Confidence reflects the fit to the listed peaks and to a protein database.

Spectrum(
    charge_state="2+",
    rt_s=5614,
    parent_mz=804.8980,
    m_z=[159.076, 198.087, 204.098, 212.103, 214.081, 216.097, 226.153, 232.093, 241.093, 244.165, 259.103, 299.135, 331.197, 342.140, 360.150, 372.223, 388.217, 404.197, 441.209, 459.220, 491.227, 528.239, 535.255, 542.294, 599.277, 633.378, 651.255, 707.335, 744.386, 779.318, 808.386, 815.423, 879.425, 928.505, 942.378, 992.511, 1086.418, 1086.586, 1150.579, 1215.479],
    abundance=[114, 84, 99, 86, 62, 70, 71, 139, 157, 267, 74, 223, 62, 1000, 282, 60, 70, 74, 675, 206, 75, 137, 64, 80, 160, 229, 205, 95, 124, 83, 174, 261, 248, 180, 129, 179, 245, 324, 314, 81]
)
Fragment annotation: 244.165 y2; 331.197 y3; 388.217 y4; 535.255 y5; 707.335 y7; 808.386 y8; 879.425 y9; 992.511 y10; 1150.579 y12; 259.103 b2; 360.150 b3; 459.220 b4; 226.153 y2-H2O; 542.294 y6-CH4SO; 744.386 y8-CH4SO; 815.423 y9-CH4SO; 928.505 y10-CH4SO; 241.093 b2-H2O; 342.140 b3-H2O; 441.209 b4-H2O; 528.239 b5-H2O; 599.277 b6-H2O; 159.076 int. SA
Plausible peptides:
1) [Carbamyl]-SQTVSAIATTAM[Oxidation]GSPK: 90%
Modifications: carbamylation on the N-terminus and oxidation on M12
Error: -0.6 ppm
Share of listed intensity explained: 69%
Cleavages seen: 11 of 15
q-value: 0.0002
Organism: Homo sapiens
Neutral mass: 1607.781 Da
Order taken from the database: S1-Q2, S5-A6, T10-A11, P15-K16

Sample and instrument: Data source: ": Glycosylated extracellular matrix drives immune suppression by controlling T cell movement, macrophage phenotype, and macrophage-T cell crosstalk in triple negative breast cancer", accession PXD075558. The origin of the sample is Homo sapiens. Digestion: trypsin. The data come from Q Exactive.